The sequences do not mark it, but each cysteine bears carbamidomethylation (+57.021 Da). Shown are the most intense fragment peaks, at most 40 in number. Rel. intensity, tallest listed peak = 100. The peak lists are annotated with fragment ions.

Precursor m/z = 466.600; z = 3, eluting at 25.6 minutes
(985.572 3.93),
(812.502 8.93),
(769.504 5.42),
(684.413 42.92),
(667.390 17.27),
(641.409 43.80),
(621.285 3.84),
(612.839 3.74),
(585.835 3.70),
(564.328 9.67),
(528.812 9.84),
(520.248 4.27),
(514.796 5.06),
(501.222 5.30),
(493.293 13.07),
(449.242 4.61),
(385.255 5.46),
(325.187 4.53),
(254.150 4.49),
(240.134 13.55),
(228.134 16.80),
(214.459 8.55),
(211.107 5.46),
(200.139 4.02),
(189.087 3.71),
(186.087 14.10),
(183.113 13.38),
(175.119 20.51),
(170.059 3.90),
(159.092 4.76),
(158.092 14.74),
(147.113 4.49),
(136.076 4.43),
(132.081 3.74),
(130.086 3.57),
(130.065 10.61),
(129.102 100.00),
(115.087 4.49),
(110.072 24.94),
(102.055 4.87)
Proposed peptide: none found
Observed mass: 1396.778 Da

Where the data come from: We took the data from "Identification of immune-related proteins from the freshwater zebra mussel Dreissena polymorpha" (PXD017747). The sample was sourced from Dreissena polymorpha. Enzymatic digestion was performed using trypsin. Tandem mass spectra were obtained on Q Exactive HF.